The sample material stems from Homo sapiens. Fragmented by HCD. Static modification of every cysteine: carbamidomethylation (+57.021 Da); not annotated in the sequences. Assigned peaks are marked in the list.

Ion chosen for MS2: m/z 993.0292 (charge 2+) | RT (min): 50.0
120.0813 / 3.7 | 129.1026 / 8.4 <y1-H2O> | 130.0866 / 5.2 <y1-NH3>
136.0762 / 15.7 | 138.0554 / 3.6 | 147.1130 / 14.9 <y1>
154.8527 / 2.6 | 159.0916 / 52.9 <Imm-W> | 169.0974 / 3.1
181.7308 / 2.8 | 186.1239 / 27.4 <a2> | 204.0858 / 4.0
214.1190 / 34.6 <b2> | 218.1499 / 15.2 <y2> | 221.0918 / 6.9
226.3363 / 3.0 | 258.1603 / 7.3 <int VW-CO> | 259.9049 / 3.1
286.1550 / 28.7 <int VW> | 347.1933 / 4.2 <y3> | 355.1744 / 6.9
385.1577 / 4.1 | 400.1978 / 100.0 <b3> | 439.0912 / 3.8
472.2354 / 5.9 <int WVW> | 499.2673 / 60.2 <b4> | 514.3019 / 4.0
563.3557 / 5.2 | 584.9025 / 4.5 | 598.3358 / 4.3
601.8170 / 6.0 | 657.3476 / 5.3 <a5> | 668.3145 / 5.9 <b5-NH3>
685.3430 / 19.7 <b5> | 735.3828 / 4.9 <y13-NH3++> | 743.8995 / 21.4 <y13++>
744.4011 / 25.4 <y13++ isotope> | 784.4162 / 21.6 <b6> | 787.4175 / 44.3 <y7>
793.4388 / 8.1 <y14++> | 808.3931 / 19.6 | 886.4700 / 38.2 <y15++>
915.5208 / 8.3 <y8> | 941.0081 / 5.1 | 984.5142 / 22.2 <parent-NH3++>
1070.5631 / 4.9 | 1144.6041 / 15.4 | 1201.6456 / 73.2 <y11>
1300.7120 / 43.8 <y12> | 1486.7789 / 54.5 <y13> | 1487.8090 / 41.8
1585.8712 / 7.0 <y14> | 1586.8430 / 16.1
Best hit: NVWVWVGTQKPLTEEAK, 99%
PTMs: none | Elemental formula: C92H141N23O26 | Mass error: +1.0 ppm | Share of listed intensity explained: 80% | Bond coverage: 10 of 16 | Organism: Homo sapiens | Residues the ladder does not order: N1-V2, G7-Q9, P11-E14